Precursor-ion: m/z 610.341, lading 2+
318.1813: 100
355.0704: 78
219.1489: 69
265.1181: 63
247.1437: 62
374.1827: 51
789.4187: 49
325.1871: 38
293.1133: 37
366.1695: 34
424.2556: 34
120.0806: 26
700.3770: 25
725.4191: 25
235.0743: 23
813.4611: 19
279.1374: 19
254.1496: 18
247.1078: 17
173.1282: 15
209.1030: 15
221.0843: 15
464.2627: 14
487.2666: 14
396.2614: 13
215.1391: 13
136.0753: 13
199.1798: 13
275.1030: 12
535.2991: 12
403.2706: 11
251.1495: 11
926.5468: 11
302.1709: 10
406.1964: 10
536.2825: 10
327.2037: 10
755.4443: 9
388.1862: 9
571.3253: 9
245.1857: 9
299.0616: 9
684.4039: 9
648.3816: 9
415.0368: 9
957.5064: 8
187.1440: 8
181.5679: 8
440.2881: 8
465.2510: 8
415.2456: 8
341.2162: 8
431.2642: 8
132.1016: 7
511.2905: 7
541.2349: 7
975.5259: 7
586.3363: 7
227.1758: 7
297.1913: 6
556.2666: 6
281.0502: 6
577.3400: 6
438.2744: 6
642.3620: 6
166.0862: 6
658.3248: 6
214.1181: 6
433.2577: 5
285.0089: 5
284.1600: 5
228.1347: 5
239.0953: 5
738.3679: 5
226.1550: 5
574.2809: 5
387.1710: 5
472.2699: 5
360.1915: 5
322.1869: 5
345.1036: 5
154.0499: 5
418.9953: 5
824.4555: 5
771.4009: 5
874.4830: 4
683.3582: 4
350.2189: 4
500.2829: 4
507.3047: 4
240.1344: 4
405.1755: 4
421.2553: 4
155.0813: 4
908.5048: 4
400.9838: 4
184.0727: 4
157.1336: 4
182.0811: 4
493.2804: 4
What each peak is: 120.08 [Imm-F], 132.10 [y1+], 215.14 [y2-CH4SO+], 219.15 [a2+], 228.13 [internal-GVA], 247.14 [b2+], 254.15 [internal-PGV], 279.14 [y2+], 302.17 [y3-CH4SO+], 318.18 [b3+], 325.19 [internal-PGVA], 327.20 [internal-GVAV], 366.17 [y3+], 403.27 [a4+], 424.26 [internal-PGVAV], 431.26 [b4+], 511.29 [internal-PGVAVS], 684.40 [b7+], 725.42 [y8-CH4SO+], 755.44 [b8+], 771.40 [y8-H2O+], 789.42 [y8+]
Putative peptide: FVALPGVAVSM[Oxidation]L (confidence 0.99)
Formula: C57H94N12O15S
Theoretical neutral mass: 1218.6682 Da
Cleavages seen: 8 of 11
Source protein: Cytochrome c oxidase subunit 6A1, mitochondrial (COX6A1, P12074)
Location: 44-55
Residues the ladder does not order: F1-V2, P5-V7

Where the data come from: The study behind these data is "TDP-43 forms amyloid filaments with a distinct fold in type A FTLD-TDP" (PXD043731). Source organism: Homo sapiens. The protease used was chymotrypsin. MS/MS on Orbitrap Eclipse, fragmentation by HCD.